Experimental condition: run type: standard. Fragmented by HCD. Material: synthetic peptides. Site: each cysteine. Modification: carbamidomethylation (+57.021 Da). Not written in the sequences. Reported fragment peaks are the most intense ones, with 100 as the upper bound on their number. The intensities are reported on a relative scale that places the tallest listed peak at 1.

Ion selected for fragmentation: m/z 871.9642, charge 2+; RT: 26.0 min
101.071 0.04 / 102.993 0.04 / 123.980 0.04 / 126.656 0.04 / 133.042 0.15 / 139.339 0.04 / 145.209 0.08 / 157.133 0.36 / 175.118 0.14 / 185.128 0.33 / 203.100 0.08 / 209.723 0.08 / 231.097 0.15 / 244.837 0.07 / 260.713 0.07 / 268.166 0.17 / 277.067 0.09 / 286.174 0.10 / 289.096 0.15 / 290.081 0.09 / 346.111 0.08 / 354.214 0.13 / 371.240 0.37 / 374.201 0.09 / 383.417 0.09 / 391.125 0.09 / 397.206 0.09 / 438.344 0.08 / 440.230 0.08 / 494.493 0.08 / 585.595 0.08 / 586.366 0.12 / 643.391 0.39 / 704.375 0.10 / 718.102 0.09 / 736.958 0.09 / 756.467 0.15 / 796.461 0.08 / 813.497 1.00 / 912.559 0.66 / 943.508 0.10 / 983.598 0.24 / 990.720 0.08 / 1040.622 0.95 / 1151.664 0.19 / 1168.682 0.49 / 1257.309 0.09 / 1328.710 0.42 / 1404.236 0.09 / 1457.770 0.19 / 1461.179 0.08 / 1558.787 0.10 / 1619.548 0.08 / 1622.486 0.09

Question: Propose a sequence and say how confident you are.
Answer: ALTECQGAVGLGSKPVR [secure]

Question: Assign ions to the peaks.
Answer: 101.071 imm. Q, 133.042 imm. C(cam), 157.133 a2, 175.118 y1, 185.128 b2, 203.100 internal-TE-CO, 231.097 internal-TE, 268.166 b3-H2O, 286.174 b3, 289.096 internal-CQ, 290.081 internal-EC, 354.214 y3-NH3, 371.240 y3, 391.125 internal-TEC, 397.206 b4-H2O, 586.366 y5, 643.391 y6, 756.467 y7, 796.461 y8-NH3, 813.497 y8, 912.559 y9, 983.598 y10, 1040.622 y11, 1151.664 y12-NH3, 1168.682 y12, 1328.710 y13, 1457.770 y14, 1558.787 y15

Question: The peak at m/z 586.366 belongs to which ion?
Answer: Ion y5 is the peak at m/z 586.366: the last 5 residues (SKPVR), charge 1+.